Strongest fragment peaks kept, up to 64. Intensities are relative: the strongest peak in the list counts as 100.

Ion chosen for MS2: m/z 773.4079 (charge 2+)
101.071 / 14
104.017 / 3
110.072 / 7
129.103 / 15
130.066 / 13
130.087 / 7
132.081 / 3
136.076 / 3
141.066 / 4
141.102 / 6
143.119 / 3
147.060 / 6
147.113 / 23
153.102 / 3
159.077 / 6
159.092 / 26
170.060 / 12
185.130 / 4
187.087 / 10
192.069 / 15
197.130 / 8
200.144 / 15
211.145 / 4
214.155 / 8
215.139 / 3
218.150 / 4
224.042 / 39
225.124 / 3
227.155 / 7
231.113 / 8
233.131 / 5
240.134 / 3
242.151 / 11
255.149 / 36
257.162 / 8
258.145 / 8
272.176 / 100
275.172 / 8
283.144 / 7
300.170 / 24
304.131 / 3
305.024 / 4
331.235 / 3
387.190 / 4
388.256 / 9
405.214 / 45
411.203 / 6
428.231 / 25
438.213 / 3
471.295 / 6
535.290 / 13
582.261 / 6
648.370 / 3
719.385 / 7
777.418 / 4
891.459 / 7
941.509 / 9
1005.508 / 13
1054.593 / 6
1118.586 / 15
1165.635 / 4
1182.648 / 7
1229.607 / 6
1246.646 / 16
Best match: WIQLNNEIM[+15.9949]IQK
Estimated confidence: 0.99
Calculated mass: 1544.8021 Da
Matched intensity: 55%
Bond coverage: 10 of 11
From protein: Ribonucleoside-diphosphate reductase subunit alpha (nrdE, P50620)
Residues: 9-20
Ion assignments:
101.07 → imm Q
129.10 → y1-H2O
130.09 → y1-NH3
147.11 → y1
159.09 → imm W
214.16 → int. IQ-CO
242.15 → int. IQ
257.16 → y2-H2O
258.15 → y2-NH3
272.18 → a2
275.17 → y2
300.17 → b2
388.26 → y3
411.20 → b3-NH3
428.23 → b3
471.30 → y4-CH4SO
535.29 → y4
648.37 → y5
777.42 → y6
891.46 → y7
941.51 → y8-CH4SO
1005.51 → y8
1054.59 → y9-CH4SO
1118.59 → y9
1182.65 → y10-CH4SO
1229.61 → y10-NH3
1246.65 → y10

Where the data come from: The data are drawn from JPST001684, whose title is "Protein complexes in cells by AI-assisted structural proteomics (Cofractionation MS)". Derived from Bacillus subtilis subsp. subtilis str. 168. The sample: strain: 168. The enzyme used for digestion was trypsin. Measurements were performed with Q Exactive as the instrument.